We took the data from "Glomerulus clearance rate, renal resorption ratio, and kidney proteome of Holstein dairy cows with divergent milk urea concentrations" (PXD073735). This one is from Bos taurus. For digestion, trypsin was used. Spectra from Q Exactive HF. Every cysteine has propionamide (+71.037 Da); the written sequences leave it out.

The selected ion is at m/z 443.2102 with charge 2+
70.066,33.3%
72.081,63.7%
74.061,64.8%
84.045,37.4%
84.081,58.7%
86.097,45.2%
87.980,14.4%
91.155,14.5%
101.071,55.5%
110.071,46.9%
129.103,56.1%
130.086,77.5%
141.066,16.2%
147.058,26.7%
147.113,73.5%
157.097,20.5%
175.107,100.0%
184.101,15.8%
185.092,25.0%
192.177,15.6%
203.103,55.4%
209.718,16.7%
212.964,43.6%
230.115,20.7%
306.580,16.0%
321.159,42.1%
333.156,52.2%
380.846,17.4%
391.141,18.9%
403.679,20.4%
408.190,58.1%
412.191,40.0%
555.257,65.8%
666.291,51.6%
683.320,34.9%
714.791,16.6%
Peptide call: TTQFSCK (0.99)
PTMs: only the fixed ones
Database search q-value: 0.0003
From protein: Fatty acid-binding protein 5 (FABP5, P55052)
Protein positions: 62-68
Neutral mass: 884.406 Da
Stretches of unproven order: none
Matched peaks:
- 74.061: a1
- 84.045: Imm-Q-NH3
- 84.081: Imm-K-NH3
- 101.071: Imm-Q
- 129.103: y1-H2O
- 130.086: y1-NH3
- 147.113: y1
- 175.107: a2
- 185.092: b2-H2O
- 203.103: b2
- 230.115: internal-TQ
- 321.159: y2
- 333.156: y5-H2O++
- 408.190: y3
- 555.257: y4
- 666.291: y5-NH3
- 683.320: y5